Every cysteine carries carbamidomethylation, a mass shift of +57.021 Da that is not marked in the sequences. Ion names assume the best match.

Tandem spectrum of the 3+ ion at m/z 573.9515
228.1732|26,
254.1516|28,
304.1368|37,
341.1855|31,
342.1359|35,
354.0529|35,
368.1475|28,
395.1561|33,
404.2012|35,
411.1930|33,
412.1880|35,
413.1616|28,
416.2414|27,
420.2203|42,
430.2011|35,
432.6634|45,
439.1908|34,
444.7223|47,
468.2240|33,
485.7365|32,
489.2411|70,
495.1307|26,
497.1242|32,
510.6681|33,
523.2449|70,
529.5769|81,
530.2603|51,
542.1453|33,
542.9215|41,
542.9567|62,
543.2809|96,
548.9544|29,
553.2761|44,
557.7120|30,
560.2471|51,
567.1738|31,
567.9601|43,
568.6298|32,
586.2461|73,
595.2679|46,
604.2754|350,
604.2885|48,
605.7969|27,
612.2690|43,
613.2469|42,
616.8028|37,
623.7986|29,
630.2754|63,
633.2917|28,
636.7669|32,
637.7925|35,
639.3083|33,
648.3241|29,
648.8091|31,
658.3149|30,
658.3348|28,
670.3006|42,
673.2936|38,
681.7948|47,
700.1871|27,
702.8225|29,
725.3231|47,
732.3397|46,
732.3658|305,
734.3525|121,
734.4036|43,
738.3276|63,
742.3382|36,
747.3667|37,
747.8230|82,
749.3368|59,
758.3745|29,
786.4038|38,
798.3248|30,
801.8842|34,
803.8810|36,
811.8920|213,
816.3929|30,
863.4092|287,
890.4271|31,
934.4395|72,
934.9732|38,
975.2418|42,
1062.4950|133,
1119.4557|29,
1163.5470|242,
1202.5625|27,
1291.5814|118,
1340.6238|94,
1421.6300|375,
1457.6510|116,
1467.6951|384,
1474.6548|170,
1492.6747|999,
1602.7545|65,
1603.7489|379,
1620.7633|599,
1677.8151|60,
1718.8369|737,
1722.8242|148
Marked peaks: y4 at 489.2411, y5 +D at 604.2754, y6 +K at 732.3658, y7 +M at 863.4092, y8 +A at 934.4395, y9 +Q at 1062.4950, y10 +T at 1163.5470, y12 +EE at 1421.6300, y13 +A at 1492.6747, y14 +K at 1620.7633, b2 +VK at 228.1732, b6 at 658.3348, b7 +Q at 786.4038, y9-NH3++ at 523.2449, y11-H2O++ at 637.7925, y13-H2O at 1474.6548, y13-NH3++ at 738.3276, y14-H2O at 1602.7545, y14-NH3 at 1603.7489, y14-H2O++ at 801.8842, b8-H2O++ at 420.2203, b9-H2O++ at 485.7365
Suggested sequence: VKAEETQAMKDDAQR
How sure: very strong
Lower-ranked matches: -
PTMs: none; Calculated mass: 1718.8257 Da; Cleavages seen: 10 of 14; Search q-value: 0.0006

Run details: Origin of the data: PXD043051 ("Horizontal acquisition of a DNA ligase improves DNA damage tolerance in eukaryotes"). The specimen is from Adineta vaga. Recorded for this sample: material: whole animal soluble protein extract. Peptides were produced with trypsin as the protease. Which instrument? timsTOF Pro.